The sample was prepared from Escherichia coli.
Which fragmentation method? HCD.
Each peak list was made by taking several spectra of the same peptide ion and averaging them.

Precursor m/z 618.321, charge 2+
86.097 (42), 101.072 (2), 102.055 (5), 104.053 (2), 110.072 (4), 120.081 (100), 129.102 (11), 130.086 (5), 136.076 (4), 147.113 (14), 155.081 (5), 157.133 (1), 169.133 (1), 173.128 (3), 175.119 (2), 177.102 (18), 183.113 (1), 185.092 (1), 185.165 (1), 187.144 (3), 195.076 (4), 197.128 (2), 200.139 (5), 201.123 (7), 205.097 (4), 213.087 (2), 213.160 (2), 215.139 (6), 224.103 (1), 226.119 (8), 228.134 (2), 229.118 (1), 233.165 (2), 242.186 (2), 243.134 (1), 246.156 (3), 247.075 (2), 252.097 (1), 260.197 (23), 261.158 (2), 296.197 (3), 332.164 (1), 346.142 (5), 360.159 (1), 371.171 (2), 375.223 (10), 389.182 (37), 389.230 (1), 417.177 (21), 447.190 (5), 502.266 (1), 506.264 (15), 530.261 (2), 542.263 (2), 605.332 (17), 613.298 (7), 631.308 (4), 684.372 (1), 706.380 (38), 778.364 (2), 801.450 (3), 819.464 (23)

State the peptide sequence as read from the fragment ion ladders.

Charge 2+ and m/z 618.321 put the neutral mass of the precursor at 1234.627 Da.

The y series goes from the C-terminus, and its starting value is water plus a proton (19.018):
y1 147.113: +128.095 = K
y2 260.197: +113.084 = L/I
y3 375.223: +115.026 = D
y4 506.264: +131.041 = M
y5 605.332: +99.068 = V
y6 706.380: +101.048 = T
y7 819.464: +113.084 = L/I
Last y ion to MH+: 416.17 = an unassigned stretch

Starting from a proton (1.007), the b series reads from the N-terminus:
b2 213.087: +212.080 = a gap, perhaps D + P
b4 417.177: +204.090 = a gap, perhaps F + G
b5 530.261: +113.084 = L/I
b6 631.308: +101.047 = T

Reading, N- to C-terminus: [gap 212.080][gap 204.090]LTVMDLK (unresolved stretches are given as masses). Each L may be isoleucine.

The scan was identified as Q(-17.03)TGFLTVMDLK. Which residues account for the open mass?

212.080: Q(-17.03)T, 212.080 by calculation
204.090: GF, 204.090 by calculation
Calculated mass 1234.627 Da; observed 1234.627 Da.

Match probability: 99%
Ions assigned: 147.113 (y1) | 260.197 (y2) | 375.223 (y3) | 506.264 (y4) | 605.332 (y5) | 706.380 (y6) | 819.464 (y7) | 213.087 (b2) | 417.177 (b4) | 530.261 (b5) | 631.308 (b6) | 129.102 (y1-H2O) | 130.086 (y1-NH3) | 242.186 (y2-H2O) | 801.450 (y7-H2O) | 195.076 (b2-H2O) | 252.097 (b3-H2O) | 613.298 (b6-H2O) | 185.092 (a2) | 389.182 (a4) | 502.266 (a5) | 173.128 (int(TV-CO)) | 177.102 (int(GF-CO)) | 183.113 (int(TV-H2O)) | 187.144 (int(LT-CO)) | 197.128 (int(LT-H2O)) | 201.123 (int(TV)) | 205.097 (int(GF)) | 215.139 (int(LT)) | 229.118 (int(DL)) | 233.165 (int(FL-CO)) | 247.075 (int(MD)) | 261.158 (int(FL)) | 332.164 (int(TVM)) | 346.142 (int(VMD)) | 360.159 (int(MDL)) | 447.190 (int(TVMD)) | 86.097 (L/I immonium) | 104.053 (M immonium) | 120.081 (F immonium)